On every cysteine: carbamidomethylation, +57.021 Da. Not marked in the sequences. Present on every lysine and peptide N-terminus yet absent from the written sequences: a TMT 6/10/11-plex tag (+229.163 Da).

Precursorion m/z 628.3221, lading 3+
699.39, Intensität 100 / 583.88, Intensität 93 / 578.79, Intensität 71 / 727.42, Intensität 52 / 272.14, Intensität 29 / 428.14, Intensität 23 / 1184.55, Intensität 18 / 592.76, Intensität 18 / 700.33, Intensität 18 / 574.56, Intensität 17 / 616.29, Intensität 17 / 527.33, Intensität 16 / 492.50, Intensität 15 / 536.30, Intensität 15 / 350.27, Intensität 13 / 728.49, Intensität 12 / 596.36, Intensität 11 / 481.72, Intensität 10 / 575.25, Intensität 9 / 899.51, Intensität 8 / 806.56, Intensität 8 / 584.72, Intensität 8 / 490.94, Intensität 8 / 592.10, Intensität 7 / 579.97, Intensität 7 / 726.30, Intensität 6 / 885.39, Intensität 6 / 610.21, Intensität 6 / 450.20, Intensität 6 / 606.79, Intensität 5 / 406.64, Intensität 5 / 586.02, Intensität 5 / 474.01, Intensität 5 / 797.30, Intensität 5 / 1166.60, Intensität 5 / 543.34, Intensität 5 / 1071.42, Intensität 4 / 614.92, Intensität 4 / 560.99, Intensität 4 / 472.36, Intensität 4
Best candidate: LEAPSPCSLPQSDPR, very high
Chemical formula: C77[13C]4H132N21[15N]O27S; Theoretical neutral mass: 1881.9458 Da; Precursor error: -0.7 ppm; Share of listed intensity explained: 75%; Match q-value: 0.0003; Protein's organism: Homo sapiens; Observed mass: 1881.944 Da; Residues the ladder does not order: L1-E2, P4-S5, P6-C7, P10-D13, P14-R15
Ions assigned:
m/z 272.14: y(2)
m/z 699.39: y(6)
m/z 350.27: y(6)^2
m/z 406.64: y(7)^2
m/z 899.51: y(8)
m/z 450.20: y(8)^2
m/z 578.79: y(10)^2
m/z 472.36: b(2)
m/z 543.34: b(3)
m/z 727.42: b(5)
m/z 1071.42: b(8)
m/z 536.30: b(8)^2
m/z 1184.55: b(9)
m/z 592.76: b(9)^2
m/z 806.56: b(13)^2
m/z 527.33: b(8)-18^2
m/z 1166.60: b(9)-18
m/z 583.88: b(9)-18^2
m/z 797.30: b(13)-18^2
m/z 700.33: y(6) iso1
m/z 728.49: b(5) iso1

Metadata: Origin (species): Homo sapiens. Sample conditions: fraction: 18. Digestion of the proteins employed trypsin. MS instrument: Orbitrap Fusion Lumos | fragmentation: CID. Fragment tolerance: 0.5 m/z.